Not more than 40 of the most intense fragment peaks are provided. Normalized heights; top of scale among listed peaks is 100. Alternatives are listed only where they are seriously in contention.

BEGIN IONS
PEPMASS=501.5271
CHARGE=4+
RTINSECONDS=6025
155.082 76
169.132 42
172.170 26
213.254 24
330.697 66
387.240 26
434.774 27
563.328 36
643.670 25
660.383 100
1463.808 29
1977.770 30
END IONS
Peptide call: GPVPWHTINLDLPPYKR
Conf.: 90%
Runners-up: none in contention
Theoretical neutral mass: 2002.0789 Da
Precursor mass error: +0.2 ppm
Share of listed intensity explained: 60%
Cleavages seen: 4 of 16
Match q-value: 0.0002
Observed mass: 2002.079 Da
Peak labels:
- b2, 155.08
- y5++, 330.70
- y6++, 387.24
- y4, 563.33
- y5, 660.38

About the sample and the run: Species of origin: Mus musculus. Protein cleavage by trypsin. Recorded with HCD fragmentation (instrument: Orbitrap Exploris 480).